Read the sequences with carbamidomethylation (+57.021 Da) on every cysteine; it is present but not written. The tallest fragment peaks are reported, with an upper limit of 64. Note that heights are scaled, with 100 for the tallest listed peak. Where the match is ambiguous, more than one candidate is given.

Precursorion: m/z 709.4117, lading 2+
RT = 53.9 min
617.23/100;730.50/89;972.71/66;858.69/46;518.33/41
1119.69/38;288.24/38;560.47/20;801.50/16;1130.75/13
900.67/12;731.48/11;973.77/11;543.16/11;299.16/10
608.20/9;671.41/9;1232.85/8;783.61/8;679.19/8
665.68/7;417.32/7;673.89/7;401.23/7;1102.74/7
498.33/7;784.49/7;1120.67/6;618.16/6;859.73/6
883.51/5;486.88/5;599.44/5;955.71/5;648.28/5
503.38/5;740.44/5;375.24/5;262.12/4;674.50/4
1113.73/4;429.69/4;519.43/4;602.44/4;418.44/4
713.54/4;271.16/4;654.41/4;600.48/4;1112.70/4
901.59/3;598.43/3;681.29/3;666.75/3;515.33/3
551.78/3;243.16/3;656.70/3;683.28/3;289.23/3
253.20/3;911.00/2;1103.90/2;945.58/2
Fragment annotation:
- y2, 288.24
- b3, 299.16
- y3, 417.32
- y8(2+), 486.88
- y4, 518.33
- y4 M+1, 519.43
- b5-NH3, 543.16
- b5 or y9(2+), 560.47
- y5-H2O, 599.44
- y10-H2O(2+), 608.20
- y5 or y10(2+), 617.23
- b6-NH3, 671.41
- y6-NH3, 713.54
- y6, 730.50
- y6 M+1, 731.48
- b7-H2O, 783.61
- b7, 801.50
- y7, 858.69
- y7 M+1, 859.73
- b8-NH3, 883.51
- b8, 900.67
- b8 M+1, 901.59
- y8-NH3, 955.71
- y8, 972.71
- y8 M+1, 973.77
- b10-H2O, 1112.70
- b10-NH3, 1113.73
- y9, 1119.69
- y9 M+1, 1120.67
- b10, 1130.75
- y10, 1232.85
Sequences that fit:
1) ANLFNKLVTELR (very strong)
Modifications: none
Calculated monoisotopic mass: 1416.8089 Da
Error: -0.0 ppm
Share of listed intensity explained: 81%
Cleavages seen: 9 of 11
Measured neutral mass: 1416.809 Da

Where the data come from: The origin of the sample is Homo sapiens. The digesting enzyme was trypsin. Mass spectrometer: LTQ Orbitrap Velos. Fragmentation method: CID. Fragments were measured at unit resolution, so match them within 0.5 m/z.